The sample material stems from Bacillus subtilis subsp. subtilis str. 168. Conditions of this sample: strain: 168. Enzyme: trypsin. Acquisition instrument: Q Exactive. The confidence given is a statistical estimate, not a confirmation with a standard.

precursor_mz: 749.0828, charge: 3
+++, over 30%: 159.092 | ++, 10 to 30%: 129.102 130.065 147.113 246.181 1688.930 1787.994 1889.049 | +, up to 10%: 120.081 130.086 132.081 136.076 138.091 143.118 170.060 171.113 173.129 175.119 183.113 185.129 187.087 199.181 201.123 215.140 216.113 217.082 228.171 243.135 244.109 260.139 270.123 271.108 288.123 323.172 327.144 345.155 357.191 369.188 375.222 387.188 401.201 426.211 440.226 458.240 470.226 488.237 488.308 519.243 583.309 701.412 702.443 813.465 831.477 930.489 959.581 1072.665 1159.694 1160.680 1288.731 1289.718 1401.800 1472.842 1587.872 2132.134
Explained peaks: y1-H2O = 129.102, y1-NH3 = 130.086, a2 = 143.118, y1 = 147.113, imm. W = 159.092, b2 = 171.113, internal-TV-CO = 173.129, internal-TV-H2O = 183.113, internal-AL = 185.129, internal-TV = 201.123, internal-TI = 215.140, internal-GW-CO = 216.113, internal-TD = 217.082, y2-H2O = 228.171, internal-LE = 243.135, internal-GW = 244.109, y2 = 246.181, internal-GWT-H2O = 327.144, internal-GWT = 345.155, b3 = 357.191, y3 = 375.222, internal-VTDA = 387.188, internal-TDAL = 401.201, b4-H2O = 440.226, b4 = 458.240, y4 = 488.308, y12++ = 701.412, y6 = 702.443, y7-H2O = 813.465, y7 = 831.477, y8 = 959.581, y9 = 1072.665, y10 = 1159.694, y11 = 1288.731, y12 = 1401.800, y13 = 1472.842, y14 = 1587.872, y15 = 1688.930, y16 = 1787.994, y17 = 1889.049, y19 = 2132.134
Peptide candidates:
1) LGWTVTDALESIKETILEVK (0.99)
Modifications: none; Calculated mass: 2244.2253 Da; Error: +0.6 ppm; Matched intensity: 79%; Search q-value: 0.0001; Source protein: Uncharacterized metallophosphoesterase YunD (yunD, O32133); Position in protein: 149-168; Protein's organism: Bacillus subtilis; Precursor neutral mass: 2244.227 Da; Residues the ladder does not order: T15-I16